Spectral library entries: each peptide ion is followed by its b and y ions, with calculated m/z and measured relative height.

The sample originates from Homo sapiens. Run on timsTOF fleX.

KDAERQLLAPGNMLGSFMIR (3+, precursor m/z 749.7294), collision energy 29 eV
1) mz 444.209 abund 58 b4
2) mz 647.349 abund 100 b12++
3) mz 902.490 abund 76 y16++
4) mz 954.537 abund 26 b8
5) mz 967.011 abund 44 y17++
6) mz 1002.530 abund 39 y18++

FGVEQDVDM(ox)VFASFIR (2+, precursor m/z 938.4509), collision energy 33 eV
1) mz 435.271 abund 50 y3
2) mz 522.303 abund 30 y4
3) mz 561.267 abund 20 b5
4) mz 593.341 abund 38 y5
5) mz 676.294 abund 88 b6
6) mz 740.409 abund 100 y6
7) mz 775.362 abund 43 b7
8) mz 890.389 abund 39 b8
9) mz 1101.540 abund 43 y9

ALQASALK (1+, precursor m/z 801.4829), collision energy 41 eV
1) mz 313.187 abund 79 b3
2) mz 384.224 abund 27 b4
3) mz 418.266 abund 82 y4
4) mz 489.303 abund 100 y5
5) mz 542.293 abund 76 b6
6) mz 617.362 abund 54 y6
7) mz 655.377 abund 56 b7

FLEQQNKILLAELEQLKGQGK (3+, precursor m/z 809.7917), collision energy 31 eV
1) mz 332.193 abund 91 y3
2) mz 379.730 abund 100 y7++
3) mz 500.793 abund 38 y9++
4) mz 517.309 abund 31 y5
5) mz 630.393 abund 35 y6
6) mz 657.375 abund 90 y12++
7) mz 758.452 abund 51 y7
8) mz 760.362 abund 57 b6
9) mz 770.940 abund 67 b13++
10) mz 887.495 abund 59 y8
11) mz 955.557 abund 26 y17++
12) mz 1129.621 abund 41 y10
13) mz 1227.710 abund 35 b10

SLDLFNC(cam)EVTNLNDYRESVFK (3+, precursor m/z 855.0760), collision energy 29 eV
1) mz 316.150 abund 100 b3
2) mz 429.234 abund 54 b4
3) mz 576.303 abund 19 b5
4) mz 690.346 abund 98 b6
5) mz 743.370 abund 71 y12++
6) mz 857.426 abund 64 y14++
7) mz 937.441 abund 69 y15++
8) mz 994.463 abund 9 y16++
9) mz 1067.997 abund 67 y17++
10) mz 1124.539 abund 70 y18++
11) mz 1182.052 abund 64 y19++

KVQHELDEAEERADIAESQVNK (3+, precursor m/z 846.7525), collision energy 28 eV
1) mz 244.645 abund 7 y4++
2) mz 575.315 abund 57 y5
3) mz 680.347 abund 39 y12++
4) mz 744.868 abund 32 y13++
5) mz 775.394 abund 46 y7
6) mz 825.890 abund 42 b14++
7) mz 844.908 abund 62 y15++
8) mz 850.442 abund 24 b7
9) mz 917.950 abund 100 b16++
10) mz 958.963 abund 44 y17++
11) mz 1023.485 abund 51 y18++
12) mz 1025.987 abund 51 b18++
13) mz 1074.543 abund 40 y10
14) mz 1139.551 abund 34 b20++
15) mz 1179.564 abund 32 b10
16) mz 1205.578 abund 38 y21++

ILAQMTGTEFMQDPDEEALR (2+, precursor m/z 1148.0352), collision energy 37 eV
1) mz 426.271 abund 100 b4
2) mz 557.312 abund 45 b5
3) mz 658.359 abund 54 b6
4) mz 829.405 abund 37 y7
5) mz 944.432 abund 50 y8
6) mz 945.471 abund 50 b9

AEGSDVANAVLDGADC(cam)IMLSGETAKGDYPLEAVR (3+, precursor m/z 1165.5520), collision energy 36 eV
1) mz 345.140 abund 100 b4
2) mz 460.167 abund 45 b5
3) mz 559.236 abund 70 b6
4) mz 574.309 abund 35 y10++
5) mz 630.273 abund 51 b7
6) mz 684.404 abund 33 y6
7) mz 744.316 abund 85 b8
8) mz 796.899 abund 59 y15++
9) mz 815.353 abund 64 b9
10) mz 847.467 abund 79 y7
11) mz 914.421 abund 51 b10
12) mz 918.962 abund 46 y17++
13) mz 1019.516 abund 39 y9
14) mz 1027.505 abund 27 b11
15) mz 1055.519 abund 39 y19++
16) mz 1142.532 abund 35 b12
17) mz 1148.551 abund 38 y21++
18) mz 1177.062 abund 62 y22++
19) mz 1234.575 abund 40 y23++
20) mz 1291.117 abund 83 y24++
21) mz 1319.695 abund 32 y12
22) mz 1340.651 abund 76 y25++
23) mz 1376.170 abund 49 y26++
24) mz 1433.192 abund 9 y27++
25) mz 1468.710 abund 47 y28++
26) mz 1575.758 abund 22 y30++

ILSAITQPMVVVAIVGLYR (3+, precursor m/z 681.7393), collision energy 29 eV
1) mz 508.288 abund 100 y4
2) mz 607.356 abund 54 y5
3) mz 720.440 abund 61 y6
4) mz 727.435 abund 61 b7
5) mz 791.477 abund 67 y7
6) mz 890.546 abund 58 y8
7) mz 989.614 abund 36 y9
8) mz 1054.597 abund 45 b10

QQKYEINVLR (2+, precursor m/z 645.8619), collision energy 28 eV
1) mz 288.203 abund 100 y2
2) mz 614.398 abund 38 y5
3) mz 677.325 abund 50 b5
4) mz 743.441 abund 71 y6
5) mz 906.504 abund 35 y7
6) mz 1034.599 abund 69 y8
7) mz 1162.658 abund 45 y9

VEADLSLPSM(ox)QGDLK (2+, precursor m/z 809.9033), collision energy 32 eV
1) mz 728.383 abund 100 b7
2) mz 891.424 abund 32 y8
3) mz 1091.540 abund 55 y10
4) mz 1244.583 abund 75 b12
5) mz 1390.688 abund 58 y13

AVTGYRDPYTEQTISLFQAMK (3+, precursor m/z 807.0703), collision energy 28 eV
1) mz 278.153 abund 9 y2
2) mz 349.190 abund 28 y3
3) mz 469.262 abund 29 y8++
4) mz 477.249 abund 54 y4
5) mz 492.245 abund 18 b5
6) mz 512.248 abund 30 b9++
7) mz 519.786 abund 32 y9++
8) mz 562.772 abund 72 b10++
9) mz 583.816 abund 26 y10++
10) mz 624.317 abund 40 y5
11) mz 627.293 abund 44 b11++
12) mz 648.337 abund 4 y11++
13) mz 648.346 abund 41 b6
14) mz 691.323 abund 34 b12++
15) mz 737.401 abund 25 y6
16) mz 741.847 abund 84 b13++
17) mz 763.373 abund 9 b7
18) mz 780.392 abund 51 y13++
19) mz 798.389 abund 23 b14++
20) mz 824.433 abund 100 y7
21) mz 828.919 abund 20 y14++
22) mz 841.905 abund 28 b15++
23) mz 898.447 abund 43 b16++
24) mz 937.518 abund 32 y8
25) mz 971.981 abund 27 b17++
26) mz 1023.489 abund 21 b9
27) mz 1036.010 abund 22 b18++
28) mz 1038.565 abund 32 y9
29) mz 1046.014 abund 18 y17++
30) mz 1071.529 abund 20 b19++
31) mz 1074.525 abund 26 y18++
32) mz 1124.537 abund 17 b10
33) mz 1125.049 abund 24 y19++
34) mz 1137.049 abund 33 b20++
35) mz 1166.624 abund 16 y10
36) mz 1253.580 abund 14 b11
37) mz 1295.666 abund 22 y11
38) mz 1381.638 abund 14 b12
39) mz 1482.686 abund 34 b13